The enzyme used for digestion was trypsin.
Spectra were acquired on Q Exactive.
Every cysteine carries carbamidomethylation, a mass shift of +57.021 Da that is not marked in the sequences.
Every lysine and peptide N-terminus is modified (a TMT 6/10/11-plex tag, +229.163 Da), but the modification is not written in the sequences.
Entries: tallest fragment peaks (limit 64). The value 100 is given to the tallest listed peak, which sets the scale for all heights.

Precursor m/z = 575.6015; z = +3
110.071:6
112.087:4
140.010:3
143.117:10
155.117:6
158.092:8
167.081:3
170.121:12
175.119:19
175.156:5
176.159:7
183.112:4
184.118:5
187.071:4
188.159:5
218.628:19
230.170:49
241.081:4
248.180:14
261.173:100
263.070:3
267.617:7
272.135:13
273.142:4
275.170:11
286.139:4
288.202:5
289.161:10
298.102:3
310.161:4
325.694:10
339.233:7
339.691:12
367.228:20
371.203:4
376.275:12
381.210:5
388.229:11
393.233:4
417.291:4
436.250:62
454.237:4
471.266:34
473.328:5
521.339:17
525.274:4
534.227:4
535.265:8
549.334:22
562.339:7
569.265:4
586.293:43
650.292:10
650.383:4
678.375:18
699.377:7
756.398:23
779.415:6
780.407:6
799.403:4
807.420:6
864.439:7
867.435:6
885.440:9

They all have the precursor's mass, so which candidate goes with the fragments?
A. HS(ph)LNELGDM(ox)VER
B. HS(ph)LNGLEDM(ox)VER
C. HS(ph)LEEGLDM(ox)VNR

HS(ph)LEEGLDM(ox)VNR, listed as C.

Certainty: secure
Fragment ions: 110.071 = immonium H, 112.087 = immonium R-NH3, 158.092 = y1-NH3, 175.119 = y1, 184.118 = b1^2, 218.628 = b2-H3PO4^2, 230.170 = whole tag, 267.617 = b2^2, 272.135 = y2-NH3, 275.170 = b3-H3PO4^2, 286.139 = GLD internal, 289.161 = y2, 339.233 = a1, 339.691 = b4-H3PO4^2, 367.228 = b1, 371.203 = y3-NH3, 388.229 = y3, 436.250 = b2-H3PO4, 471.266 = y4-CH4SO, 534.227 = b2, 535.265 = y4, 549.334 = b3-H3PO4, 586.293 = y5-CH4SO, 650.292 = y5, 678.375 = b4-H3PO4, 699.377 = y6-CH4SO, 756.398 = y7-CH4SO, 807.420 = b5-H3PO4, 864.439 = b6-H3PO4, 885.440 = y8-CH4SO